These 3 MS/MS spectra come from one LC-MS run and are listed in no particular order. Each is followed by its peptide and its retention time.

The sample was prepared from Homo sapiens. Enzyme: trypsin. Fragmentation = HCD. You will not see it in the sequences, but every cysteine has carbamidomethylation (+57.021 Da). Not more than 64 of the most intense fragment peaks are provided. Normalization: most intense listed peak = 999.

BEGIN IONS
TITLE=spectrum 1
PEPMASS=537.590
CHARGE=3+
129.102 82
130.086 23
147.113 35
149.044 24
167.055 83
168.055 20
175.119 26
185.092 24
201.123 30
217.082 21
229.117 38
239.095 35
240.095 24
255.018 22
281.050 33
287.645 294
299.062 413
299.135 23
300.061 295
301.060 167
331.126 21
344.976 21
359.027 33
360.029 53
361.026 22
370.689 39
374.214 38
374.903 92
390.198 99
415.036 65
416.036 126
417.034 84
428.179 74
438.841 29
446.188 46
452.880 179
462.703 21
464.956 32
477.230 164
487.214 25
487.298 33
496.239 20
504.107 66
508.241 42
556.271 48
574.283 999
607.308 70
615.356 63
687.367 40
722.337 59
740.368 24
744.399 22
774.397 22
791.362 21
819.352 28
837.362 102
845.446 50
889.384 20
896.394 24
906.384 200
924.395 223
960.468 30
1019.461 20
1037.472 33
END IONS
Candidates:
1) KYSEVDDSLPSGGEK (confident)
Peaks accounted for: {"y1": 147.113, "y4": 390.198, "y5": 477.230, "y6": 574.283, "y6^2": 287.645, "y7": 687.367, "y8": 774.397, "b4": 508.241, "b5": 607.308, "b6": 722.337, "b7": 837.362, "b8": 924.395, "b8^2": 462.703, "b9": 1037.472, "y1-H2O": 129.102, "y1-NH3": 130.086, "y6-H2O": 556.271, "b7-H2O": 819.352, "b8-H2O": 906.384, "b9-H2O": 1019.461, "a8": 896.394, "int PS": 185.092, "int SL": 201.123, "int SE": 217.082, "int EV": 229.117, "int PSGG": 299.135, "int SGGE": 331.126, "int PSGGE": 428.179}
Elution time: 31.3 minutes

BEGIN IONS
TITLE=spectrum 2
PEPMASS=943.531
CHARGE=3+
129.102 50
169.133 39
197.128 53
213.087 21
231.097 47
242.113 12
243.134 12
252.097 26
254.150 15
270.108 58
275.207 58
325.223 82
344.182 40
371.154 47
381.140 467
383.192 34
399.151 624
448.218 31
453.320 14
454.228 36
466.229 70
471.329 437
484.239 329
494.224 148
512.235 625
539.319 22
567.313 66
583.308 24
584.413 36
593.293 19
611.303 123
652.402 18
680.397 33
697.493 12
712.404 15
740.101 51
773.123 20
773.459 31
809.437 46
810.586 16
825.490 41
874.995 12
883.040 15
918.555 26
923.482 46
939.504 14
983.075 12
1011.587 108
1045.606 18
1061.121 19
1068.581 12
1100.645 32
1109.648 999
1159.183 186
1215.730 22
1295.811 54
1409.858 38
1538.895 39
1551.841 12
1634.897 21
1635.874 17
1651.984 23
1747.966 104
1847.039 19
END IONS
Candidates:
1) [Gln->pyro-Glu]-QGTEIVPVGEALLENPKMELLIPVKK (confident)
Peaks accounted for: {"y2": 275.207, "y4": 471.329, "y5": 584.413, "y6": 697.493, "y7": 810.586, "y11": 1295.811, "y12": 1409.858, "y13": 1538.895, "y14": 1651.984, "y15^2": 883.040, "y16^2": 918.555, "y17^2": 983.075, "y18^2": 1011.587, "y19^2": 1061.121, "y20^2": 1109.648, "y21^2": 1159.183, "y22^2": 1215.730, "b3": 270.108, "b4": 399.151, "b5": 512.235, "b6": 611.303, "y1-H2O": 129.102, "y4-H2O": 453.320, "y20-H2O^2": 1100.645, "b3-H2O": 252.097, "b4-H2O": 381.140, "b5-H2O": 494.224, "b6-H2O": 593.293, "a3": 242.113, "a4": 371.154, "a5": 484.239, "a6": 583.308, "int VP-CO": 169.133, "int VP": 197.128, "int TE-H2O": 213.087, "int TE": 231.097, "int EI": 243.134, "int PVG": 254.150, "int PVK": 325.223, "int TEI": 344.182, "int PVGE": 383.192, "int LENP": 454.228, "int PVGEAL": 567.313, "int PKMELL": 712.404}
Elution time: 62.8 minutes

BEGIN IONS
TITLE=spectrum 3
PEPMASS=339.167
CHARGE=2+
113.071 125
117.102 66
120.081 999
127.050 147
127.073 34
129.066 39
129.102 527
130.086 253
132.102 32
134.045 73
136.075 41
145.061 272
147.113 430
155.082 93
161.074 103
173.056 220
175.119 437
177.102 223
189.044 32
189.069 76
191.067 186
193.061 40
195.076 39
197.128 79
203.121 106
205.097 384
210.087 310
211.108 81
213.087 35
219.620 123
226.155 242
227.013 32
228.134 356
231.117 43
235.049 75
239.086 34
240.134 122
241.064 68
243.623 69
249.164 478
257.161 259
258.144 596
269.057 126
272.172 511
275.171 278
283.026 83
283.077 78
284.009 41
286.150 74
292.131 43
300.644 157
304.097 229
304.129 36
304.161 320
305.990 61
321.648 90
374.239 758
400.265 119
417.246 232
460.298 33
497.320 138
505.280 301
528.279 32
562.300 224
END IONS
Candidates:
1) DGMVQK (confident)
Peaks accounted for: {"y1": 147.113, "y2": 275.171, "y3": 374.239, "y4": 505.280, "y5": 562.300, "b2": 173.056, "b3": 304.097, "y1-H2O": 129.102, "y1-NH3": 130.086, "y2-H2O": 257.161, "y2-NH3": 258.144, "a2": 145.061}
Elution time: 22.0 minutes